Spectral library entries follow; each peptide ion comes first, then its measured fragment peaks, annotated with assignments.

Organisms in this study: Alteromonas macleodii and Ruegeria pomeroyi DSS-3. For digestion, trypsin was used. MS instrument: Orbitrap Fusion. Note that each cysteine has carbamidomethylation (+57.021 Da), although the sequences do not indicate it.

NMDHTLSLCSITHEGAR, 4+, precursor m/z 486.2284
155.082;64 157.061;119 157.133;262 158.092;217[y1-17] 170.091;222
171.113;120 173.093;106 173.128;516 175.119;749[y1] 182.129;107
183.113;260 183.149;107 185.128;225 185.165;103 187.108;260
187.144;104 197.129;108 200.140;144 201.087;159 201.123;319
215.116;107 215.139;178 217.098;65 217.137;175 218.097;113[a2]
220.076;136 228.135;147 231.097;116 232.141;159 234.123;202
239.114;190 245.131;62 248.070;165 253.094;218 270.145;97
285.143;315[y5(2+)] 293.600;294 303.177;436[y3] 304.163;125 307.597;458
329.119;127 335.666;454[y6(2+)] 343.113;102 343.148;61 345.224;451
376.194;120 392.211;114[y7(2+)] 393.640;513 407.637;974 432.221;416[y4]
435.724;446[y8(2+)] 443.179;117 447.232;148 451.862;250 457.176;62
474.268;327 475.282;134 480.546;62 480.608;135 480.877;127
481.208;133 488.320;113 492.690;123 493.785;116 506.738;143[y9-18(2+)]
507.229;260[y9-17(2+)] 515.740;610[y9(2+)] 534.261;317 539.780;133 540.189;112
545.304;573 545.779;117 557.212;150 561.300;183 569.275;442[y5]
581.299;279 586.366;136 589.759;116 596.317;308 598.763;240
637.836;406 644.373;275 647.349;176 653.834;152 654.349;118
660.365;249 670.324;1000[y6] 672.316;119 673.356;386 685.226;161
722.291;107 743.385;63 747.279;120 756.473;102 759.436;223
783.414;180[y7] 814.267;147 870.444;325[y8] 887.498;122 1030.473;137[y9]
Est. probability: 0.99

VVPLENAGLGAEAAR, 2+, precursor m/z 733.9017
158.092;67[y1-17] 166.061;82 171.149;366[a2] 175.119;377[y1] 177.102;95
181.109;99 183.149;1000 185.092;69 187.145;68 199.144;161[b2]
209.104;317 211.144;649 213.087;147 226.119;79 237.134;151
244.129;67 246.127;282 246.155;71[y2] 249.124;69 251.150;103
258.090;307 262.139;376 274.122;106 276.101;208 276.166;227
284.124;65 312.156;208 317.193;182[y3] 322.187;78 328.114;78
340.186;483[int. PLE] 341.185;67 345.157;82 383.195;72 393.180;242
437.204;66 446.237;84[y4] 454.229;233[int. PLEN] 475.217;75 480.246;82
497.272;92 498.249;197 508.240;106 517.272;113[y5] 525.267;190[int. PLENA]
526.244;214 538.247;68 538.749;128 556.239;130 563.335;64
565.258;77 569.287;95 570.286;99 574.294;734[y6] 594.337;76
597.280;324 625.303;72 625.809;116 626.321;161[y13-17(2+)] 634.833;745[y13(2+)]
655.309;135 678.338;72 687.378;212[y7] 721.287;87 723.389;112
744.399;996[y8] 777.421;82 815.439;432[y9] 831.473;69 832.474;84
834.433;85 838.403;162 859.391;107 867.390;344 868.393;365
908.422;94 909.428;94 912.455;70[y10-17] 929.481;789[y10] 938.427;201
939.431;264 951.488;165 953.488;62 954.492;92 1003.521;133
1018.494;71 1019.501;119 1040.512;98[y11-18] 1041.498;135[y11-17] 1058.521;926[y11]
1072.494;78 1075.489;105 1076.489;188 1082.526;68 1139.555;237
1171.606;326[y12] 1191.586;163 1228.587;83 1229.597;160 1268.658;651[y13]
Est. probability: 0.99

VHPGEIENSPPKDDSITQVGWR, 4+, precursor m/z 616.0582
152.057;56 155.081;88[int. PG] 157.097;50[int. VG] 158.092;78[y1-17] 159.091;77[W immonium]
164.118;48 166.061;368 173.092;40 173.128;43 175.119;337[y1]
183.113;57 185.092;54[int. SP] 185.128;40 195.076;47 197.129;43
199.180;45 200.139;89 201.087;105 209.140;182[a2] 212.103;64[int. TQ-18]
216.113;52[int. GW-28] 220.108;353 226.155;98[int. PK] 230.113;226[int. TQ] 237.134;973[b2]
243.133;46[int. EI] 244.110;78[int. GW] 256.129;40 283.140;55 284.123;191[int. PGE]
314.172;120 317.193;50 323.208;69[int. PPK] 332.128;50 334.661;80
344.168;54[y2-17] 361.198;82[y2] 365.186;42[y6-17(2+)] 369.214;65 373.701;64[y6(2+)]
383.186;51 397.208;119[int. PGEI] 401.193;65[y3-17] 418.220;1000[y3] 430.278;49
486.255;41 500.264;59[y13(3+)] 517.288;823[y4] 520.251;99[b5] 526.251;103[int. PGEIE]
543.237;53[int. PKDDS] 553.261;43[int. PPKDD] 585.366;43 611.789;93 618.321;54
622.282;72 627.334;53 628.322;205[y5-17] 629.316;57 633.334;97[b6]
640.294;304[int. PGEIEN] 645.346;511[y5] 656.323;62[int. PKDDSI] 685.338;49 688.363;56
689.359;197 701.862;40 709.308;76 725.380;45 726.361;51
727.323;128 729.365;49[y6-17] 735.368;60 740.872;45 741.374;61[y13-17(2+)]
746.393;526[y6] 749.885;132[y13(2+)] 753.377;141 758.358;41[b14(2+)] 762.377;120[b7]
788.428;133 792.864;68[b15-18(2+)] 793.363;82[b15-17(2+)] 801.873;124[b15(2+)] 836.410;57
840.410;44 844.429;59 854.424;44 858.409;60[b16(2+)] 876.420;116[b8]
901.514;43 945.437;96[b9-18] 946.460;72 963.452;208[b9] 1007.450;109
1061.518;40 1174.582;39 1279.581;48 1348.602;81 1366.611;102
Est. probability: 0.99

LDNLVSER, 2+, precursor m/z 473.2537
152.034;94 155.118;74 157.133;70 158.092;175[y1-17] 159.092;66
159.112;95 169.061;256 169.097;61 171.113;201 173.055;137
173.092;55 173.128;361 175.119;721[y1] 183.113;331 186.087;456
186.123;155 187.108;55 187.143;82 189.087;74 198.087;91
200.139;184 201.087;86 201.123;548[a2] 214.083;61 214.118;75
215.114;75 216.098;68 217.082;79 226.082;115 228.134;127
229.118;354[b2] 230.077;146 232.093;88 232.140;126 240.134;76
242.077;175 246.181;91 252.098;80 259.139;91 260.087;223
269.124;60 269.161;90 276.167;96 283.103;147 296.197;53
297.155;71 298.141;58 300.129;221 304.161;66[y2] 315.163;59[a3]
323.661;393 325.151;84[b3-18] 327.202;69[int. NLV] 331.208;109 333.191;163
337.149;55 343.161;421[b3] 354.175;74 374.166;116[y3-17] 389.130;77
391.193;624[y3] 393.212;87 397.209;66 399.195;53 404.225;417
416.265;133 428.249;85 432.256;478 434.235;536 469.312;87
490.262;905[y4] 503.299;64 517.309;189 527.329;54 531.290;212
545.340;739 549.262;288 574.330;930 603.345;280[y5] 618.318;70
629.288;56 630.356;406 632.352;64 634.303;176 644.408;190
646.314;1000 687.414;219 700.362;122[y6-17] 717.388;718[y6] 729.428;61
731.406;74 741.425;72 747.388;161 758.451;488 777.355;116
815.389;149[y7-17] 816.381;74 832.415;539[y7] 843.383;128 848.434;101
Est. probability: 0.99

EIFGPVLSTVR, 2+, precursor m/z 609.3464
155.081;76[int. GP] 155.118;37 158.092;26[y1-17] 159.091;101 169.133;198[int. PV-28]
170.117;51 171.112;22 175.119;162[y1] 177.102;33[int. FG-28] 183.113;53
183.149;31 197.128;298[int. PV] 200.139;201 205.097;40[int. FG] 211.144;30
212.102;18 215.139;1000[a2] 225.123;298[b2-18] 226.120;86 226.155;44
228.134;61 228.169;19 232.140;39 233.128;30 233.164;93[int. IF-28]
239.151;26 240.134;30 243.133;286[b2] 244.108;22 254.150;167[int. GPV]
257.160;27[y2-17] 261.124;18 261.159;38[int. IF] 269.125;29 270.122;20
272.135;18 274.187;24[y2] 275.208;22 278.153;29 282.145;59
300.155;181 302.148;24[int. FGP] 310.212;43[int. PVL] 313.150;28 339.239;22
341.218;30 345.224;19 346.176;19 367.234;45[int. GPVL] 372.192;82[b3-18]
373.226;47 375.235;47[y3] 385.248;34 386.240;198[y7(2+)] 394.209;32
401.217;26[int. FGPV] 402.249;18 402.721;117 429.212;42[b4-18] 445.234;19
460.217;20 462.267;295[y4] 464.230;38 473.283;45 492.294;28
575.351;450[y5] 579.328;101 584.412;42 586.367;69 615.818;20
650.295;38 670.352;18 674.420;133[y6] 685.435;22 686.438;25
690.359;25 707.383;50 742.456;134 743.459;146 744.472;43
749.359;22 771.471;454[y7] 786.427;18 787.413;33 804.435;720
810.482;18[y8-18] 811.469;24[y8-17] 820.402;26 828.493;571[y8] 836.408;32
928.540;24 929.537;42 958.541;20[y9-17] 974.543;118 975.559;634[y9]
985.556;24 986.559;41 1045.511;37 1102.535;79 1230.633;18
Est. probability: 0.99